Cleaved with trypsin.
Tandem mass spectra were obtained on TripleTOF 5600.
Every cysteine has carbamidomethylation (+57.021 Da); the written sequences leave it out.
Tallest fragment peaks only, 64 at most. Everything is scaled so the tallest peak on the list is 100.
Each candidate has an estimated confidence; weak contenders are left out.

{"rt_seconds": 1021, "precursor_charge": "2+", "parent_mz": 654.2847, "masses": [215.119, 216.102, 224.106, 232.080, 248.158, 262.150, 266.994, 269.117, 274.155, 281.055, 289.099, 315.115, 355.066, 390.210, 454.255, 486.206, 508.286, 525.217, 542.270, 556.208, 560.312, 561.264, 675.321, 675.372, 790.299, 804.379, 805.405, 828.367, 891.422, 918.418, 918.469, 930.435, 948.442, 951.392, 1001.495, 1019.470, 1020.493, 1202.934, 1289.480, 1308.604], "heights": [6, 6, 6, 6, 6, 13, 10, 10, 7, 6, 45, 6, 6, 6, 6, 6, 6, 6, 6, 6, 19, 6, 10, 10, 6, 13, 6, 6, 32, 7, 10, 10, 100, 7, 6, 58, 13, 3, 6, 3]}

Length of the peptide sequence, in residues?
Number of residues: 13.

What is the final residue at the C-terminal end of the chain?
Arginine (R)

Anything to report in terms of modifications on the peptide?
No reportable modification.

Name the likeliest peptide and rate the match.
GACAGSEDAVQSR - 0.99

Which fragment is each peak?
262.150	y2
289.099	b3
390.210	y3
560.312	y5
804.379	y7
891.422	y8
930.435	y9-H2O
948.442	y9
1019.470	y10

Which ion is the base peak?
The peak at m/z 948.442 is y9: the last 9 residues (GSEDAVQSR), charge 1+.

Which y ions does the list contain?
y2, y3, y5, y7, y8, y9 and y10.

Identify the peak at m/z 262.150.
m/z: 262.150 | Ion: y2 | Description: the last 2 residues (SR), charge 1+

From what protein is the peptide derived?
Spectrin alpha chain, non-erythrocytic 1 (A0A8C7S6A5), residues 1601 to 1613; the same sequence is also encoded elsewhere (other genes: 3).